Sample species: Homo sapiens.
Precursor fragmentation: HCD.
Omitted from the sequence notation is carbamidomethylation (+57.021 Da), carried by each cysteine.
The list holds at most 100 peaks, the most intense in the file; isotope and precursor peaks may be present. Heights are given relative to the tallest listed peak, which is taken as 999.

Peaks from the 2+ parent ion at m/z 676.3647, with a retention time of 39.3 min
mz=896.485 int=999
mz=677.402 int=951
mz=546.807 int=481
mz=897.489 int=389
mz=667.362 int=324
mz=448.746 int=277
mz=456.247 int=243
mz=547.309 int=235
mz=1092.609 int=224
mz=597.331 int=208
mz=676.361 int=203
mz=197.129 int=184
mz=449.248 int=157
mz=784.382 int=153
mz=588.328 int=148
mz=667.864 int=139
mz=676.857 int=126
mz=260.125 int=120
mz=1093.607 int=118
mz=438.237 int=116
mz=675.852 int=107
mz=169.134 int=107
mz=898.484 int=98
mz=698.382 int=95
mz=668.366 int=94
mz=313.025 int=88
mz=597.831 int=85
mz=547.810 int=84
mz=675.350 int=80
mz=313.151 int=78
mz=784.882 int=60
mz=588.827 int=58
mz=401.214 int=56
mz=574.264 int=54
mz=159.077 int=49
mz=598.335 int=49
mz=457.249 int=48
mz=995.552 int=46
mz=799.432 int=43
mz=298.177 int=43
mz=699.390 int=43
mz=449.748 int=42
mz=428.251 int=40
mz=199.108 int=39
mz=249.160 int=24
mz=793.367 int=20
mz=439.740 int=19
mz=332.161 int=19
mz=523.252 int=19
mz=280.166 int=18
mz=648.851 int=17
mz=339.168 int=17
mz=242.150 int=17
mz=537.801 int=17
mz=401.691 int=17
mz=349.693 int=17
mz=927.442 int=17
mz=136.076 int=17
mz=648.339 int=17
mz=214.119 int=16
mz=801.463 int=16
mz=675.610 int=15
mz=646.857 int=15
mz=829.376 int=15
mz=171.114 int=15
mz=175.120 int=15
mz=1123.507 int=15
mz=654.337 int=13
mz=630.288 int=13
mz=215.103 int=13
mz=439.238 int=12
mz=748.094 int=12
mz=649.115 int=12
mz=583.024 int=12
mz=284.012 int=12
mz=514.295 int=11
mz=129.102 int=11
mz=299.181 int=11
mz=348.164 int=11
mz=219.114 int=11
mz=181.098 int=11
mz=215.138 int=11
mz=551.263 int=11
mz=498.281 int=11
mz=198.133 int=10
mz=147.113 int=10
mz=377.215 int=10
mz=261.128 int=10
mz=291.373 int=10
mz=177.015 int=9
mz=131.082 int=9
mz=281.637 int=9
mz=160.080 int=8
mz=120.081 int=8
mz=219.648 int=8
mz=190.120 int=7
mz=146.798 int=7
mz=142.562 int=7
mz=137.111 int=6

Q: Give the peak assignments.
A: 175.120 y(1), 401.214 y(3), 514.295 y(4), 698.382 y(6), 349.693 y(6)(2+), 799.432 y(7), 896.485 y(8), 448.746 y(8)(2+), 995.552 y(9), 498.281 y(9)(2+), 1092.609 y(10), 546.807 y(10)(2+), 597.331 y(11)(2+), 159.077 b(2), 260.125 b(3), 456.247 b(5), 439.740 y(8)-H2O(2+), 537.801 y(10)-H2O(2+), 588.328 y(11)-H2O(2+), 339.168 b(4)-H2O, 438.237 b(5)-H2O, 131.082 a(2), 428.251 a(5), 667.362 p-H2O(2+), 676.361 p(2+), 169.134 PV-CO internal, 171.114 TP-CO internal, 181.098 TP-H2O internal, 197.129 PV internal, 199.108 TP internal, 280.166 TPV-H2O internal, 298.177 TPV internal, 160.080 b(2) 13C, 198.133 PV internal 13C, 261.128 b(3) 13C, 299.181 TPV internal 13C, 439.238 b(5)-H2O 13C, 449.248 y(8)(2+) 13C, 449.748 y(8)(2+) 13C2, 457.249 b(5) 13C, 547.309 y(10)(2+) 13C, 547.810 y(10)(2+) 13C2, 588.827 y(11)-H2O(2+) 13C, 597.831 y(11)(2+) 13C, 598.335 y(11)(2+) 13C2, 667.864 p-H2O(2+) 13C, 668.366 p-H2O(2+) 13C2, 676.857 p(2+) 13C, 699.390 y(6) 13C, 897.489 y(8) 13C, 1093.607 y(10) 13C

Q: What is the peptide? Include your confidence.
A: SATPVPTPSLPER (very strong, 99%)

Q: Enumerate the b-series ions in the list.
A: b2, b3 and b5.